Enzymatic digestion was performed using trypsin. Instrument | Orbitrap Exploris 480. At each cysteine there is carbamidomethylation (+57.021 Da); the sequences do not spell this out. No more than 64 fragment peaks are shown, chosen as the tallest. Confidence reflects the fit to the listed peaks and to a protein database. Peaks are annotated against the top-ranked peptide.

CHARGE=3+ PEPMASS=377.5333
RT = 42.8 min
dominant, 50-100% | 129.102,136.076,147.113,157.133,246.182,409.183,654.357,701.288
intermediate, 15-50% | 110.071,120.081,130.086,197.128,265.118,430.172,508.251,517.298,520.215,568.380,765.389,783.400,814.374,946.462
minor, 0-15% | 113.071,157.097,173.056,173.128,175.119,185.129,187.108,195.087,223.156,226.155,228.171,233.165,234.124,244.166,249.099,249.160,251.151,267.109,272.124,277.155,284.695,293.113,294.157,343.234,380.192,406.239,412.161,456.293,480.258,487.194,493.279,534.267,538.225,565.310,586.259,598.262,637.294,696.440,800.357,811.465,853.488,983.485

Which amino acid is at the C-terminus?
That is lysine (K).

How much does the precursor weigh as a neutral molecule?
1129.578 Da, which is the difference m/z − 1.00728 multiplied by 3.

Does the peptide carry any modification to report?
Negative.

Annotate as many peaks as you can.
110.071	immonium H
129.102	y1-H2O
130.086	y1-NH3
136.076	immonium Y
147.113	y1
157.097	internal-GV
157.133	a2
185.129	b2
195.087	internal-HG
228.171	y2-H2O
246.182	y2
249.099	internal-EH-H2O
249.160	internal-LY-CO
265.118	internal-YE-CO
267.109	internal-EH
272.124	internal-GVD
277.155	internal-LY
293.113	internal-YE
294.157	internal-HGV
409.183	internal-HGVD
412.161	internal-YEH-H2O
430.172	internal-YEH
487.194	internal-YEHG
517.298	y5
654.357	y6
765.389	y7-H2O
783.400	y7
946.462	y8

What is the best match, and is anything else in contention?
ALYEHGVDVK
Confidence: firm
Also possible: nothing close

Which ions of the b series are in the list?
b2.

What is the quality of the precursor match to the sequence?
Taking 377.5329 as the calculated m/z, the error equals +1.1 ppm.

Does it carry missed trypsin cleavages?
It has none.

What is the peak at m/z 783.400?
Assignment for m/z 783.400: y7, i.e. the last 7 residues (EHGVDVK), charge 1+.